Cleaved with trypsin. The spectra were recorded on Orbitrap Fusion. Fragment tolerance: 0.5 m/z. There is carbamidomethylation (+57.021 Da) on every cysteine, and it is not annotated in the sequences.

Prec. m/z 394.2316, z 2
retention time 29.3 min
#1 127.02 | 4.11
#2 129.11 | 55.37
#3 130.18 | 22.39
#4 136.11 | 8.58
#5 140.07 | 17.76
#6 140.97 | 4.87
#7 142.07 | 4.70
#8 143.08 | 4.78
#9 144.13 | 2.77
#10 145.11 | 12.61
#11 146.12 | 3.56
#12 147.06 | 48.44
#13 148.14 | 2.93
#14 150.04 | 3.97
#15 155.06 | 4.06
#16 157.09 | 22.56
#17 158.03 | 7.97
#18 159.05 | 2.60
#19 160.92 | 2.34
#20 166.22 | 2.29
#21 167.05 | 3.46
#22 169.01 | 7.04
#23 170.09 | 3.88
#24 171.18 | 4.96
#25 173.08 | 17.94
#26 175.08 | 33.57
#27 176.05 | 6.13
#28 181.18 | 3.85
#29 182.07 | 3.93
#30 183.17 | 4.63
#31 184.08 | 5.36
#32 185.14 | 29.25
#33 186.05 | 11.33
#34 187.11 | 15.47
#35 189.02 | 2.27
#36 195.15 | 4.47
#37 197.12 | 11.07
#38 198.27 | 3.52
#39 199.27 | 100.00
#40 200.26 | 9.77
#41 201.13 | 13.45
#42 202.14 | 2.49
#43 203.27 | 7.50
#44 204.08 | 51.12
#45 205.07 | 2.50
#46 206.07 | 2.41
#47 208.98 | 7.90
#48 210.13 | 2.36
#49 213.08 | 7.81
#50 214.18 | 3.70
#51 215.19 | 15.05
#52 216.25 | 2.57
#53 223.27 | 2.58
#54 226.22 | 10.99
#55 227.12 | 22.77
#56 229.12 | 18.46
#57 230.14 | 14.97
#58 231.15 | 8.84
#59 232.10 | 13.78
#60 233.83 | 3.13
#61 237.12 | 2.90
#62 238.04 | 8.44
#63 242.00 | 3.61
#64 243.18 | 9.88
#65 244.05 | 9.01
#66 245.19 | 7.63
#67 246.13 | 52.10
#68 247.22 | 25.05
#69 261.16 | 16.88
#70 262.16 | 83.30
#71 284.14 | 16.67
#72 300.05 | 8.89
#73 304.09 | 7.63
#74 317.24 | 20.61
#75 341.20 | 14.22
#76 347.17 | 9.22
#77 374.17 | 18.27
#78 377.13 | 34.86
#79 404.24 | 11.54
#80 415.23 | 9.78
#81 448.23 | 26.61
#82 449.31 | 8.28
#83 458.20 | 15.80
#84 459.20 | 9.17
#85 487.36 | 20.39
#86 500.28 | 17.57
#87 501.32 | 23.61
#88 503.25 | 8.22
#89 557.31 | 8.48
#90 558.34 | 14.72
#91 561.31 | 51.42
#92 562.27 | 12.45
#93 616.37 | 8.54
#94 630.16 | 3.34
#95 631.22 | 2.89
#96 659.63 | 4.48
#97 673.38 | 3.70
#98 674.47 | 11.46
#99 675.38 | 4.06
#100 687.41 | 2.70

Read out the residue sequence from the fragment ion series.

The precursor's neutral mass is 786.449 Da, given m/z 394.2316 and charge 2+.

For the y series, read from the C-terminus and start from water plus a proton (19.018):
y1 147.06: +128.04 = K/Q
y2 262.16: +115.10 = D
y3 377.13: +114.97 = D
y4 448.23: +71.10 = A
y5 561.31: +113.08 = L/I
y6 674.47: +113.16 = L/I
Taking the last y ion from MH+ leaves 112.99 = L/I

The matched peptide is IILADDK, calculated mass 786.449 Da. The masses do not tell L from I or K from Q, so that choice is not read from the ladders.

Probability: 99%
Fragment assignments: a2+ = 199.27, y2+ = 262.16, y1-H2O+ = 129.11, y5+ = 561.31, y1+ = 147.06, y3+ = 377.13, y4+ = 448.23, b2+ = 227.12, y5+ iso1 = 562.27, y6+ = 674.47, y4+ iso1 = 449.31, y6+ iso1 = 675.38